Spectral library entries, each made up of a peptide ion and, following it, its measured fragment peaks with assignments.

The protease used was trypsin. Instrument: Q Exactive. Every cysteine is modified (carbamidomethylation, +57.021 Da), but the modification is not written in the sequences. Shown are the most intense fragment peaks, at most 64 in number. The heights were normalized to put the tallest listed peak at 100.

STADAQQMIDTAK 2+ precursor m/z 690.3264
<peaks>
(101.071 21) = imm Q
(116.070 62)
(129.102 39) = y1-H2O
(130.086 8) = y1-NH3
(136.075 12)
(139.785 8)
(141.066 12)
(143.081 43)
(145.097 12) = int(TA-CO)
(147.112 16) = y1
(159.076 14) = int(AD-CO)
(161.092 55) = a2
(171.076 100) = b2-H2O
(173.092 17) = int(TA)
(187.070 38) = int(AD)
(189.087 69) = b2
(218.150 40) = y2
(232.039 9)
(242.113 34) = b3-H2O
(257.121 10) = int(QQ)
(270.110 12)
(288.119 17) = int(TAD)
(300.156 35)
(319.196 47) = y3
(328.161 15) = int(AQQ)
(357.140 16) = b4-H2O
(371.134 17)
(375.150 16) = b4
(402.621 11)
(434.222 64) = y4
(547.307 22) = y5
(556.011 13)
(678.340 48) = y6
(789.378 14) = y7-NH3
(917.428 16) = y8-NH3
(1070.469 17)
(1120.511 17) = y10
</peaks>
Certainty: confident

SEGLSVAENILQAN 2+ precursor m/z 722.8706
<peaks>
(101.071 20) = imm Q
(110.072 14)
(120.081 27)
(129.102 23)
(133.061 100) = y1
(136.076 21)
(143.118 13)
(147.113 8)
(159.092 17)
(175.120 11)
(187.072 56) = y2-NH3
(189.088 22) = a2
(200.103 15) = int(QA)
(200.140 10) = int(NI-CO)
(201.123 19) = int(LS)
(204.098 46) = y2
(217.082 29) = b2
(228.135 16) = int(NI)
(230.077 29)
(240.135 14)
(242.150 39) = int(LQ)
(244.094 12) = int(EN)
(244.167 12)
(274.104 55) = b3
(297.121 13)
(301.115 18)
(313.188 7) = int(LQA)
(314.147 32) = y3-H2O
(315.130 30) = y3-NH3
(332.158 14) = y3
(341.219 8) = int(NIL)
(357.178 7) = int(ENI)
(359.194 19) = a4
(369.179 14) = b4-H2O
(387.190 18) = b4
(392.753 10)
(400.220 9)
(421.172 8)
(428.215 29) = y4-NH3
(430.232 23)
(438.201 16)
(442.195 18)
(456.210 10) = b5-H2O
(472.290 7)
(527.284 7)
(541.300 15) = y5-NH3
(555.281 9) = b6-H2O
(569.300 8)
(596.307 14)
(614.317 16)
(638.286 7)
(755.357 8) = b8-H2O
(829.450 19)
(856.464 8)
(869.404 9) = b9-H2O
(887.411 28) = b9
(906.445 7)
(928.523 12)
(929.488 9)
(982.489 15) = b10-H2O
(983.472 11) = b10-NH3
(1000.500 27) = b10
(1001.491 16)
(1045.532 7)
</peaks>
Certainty: confident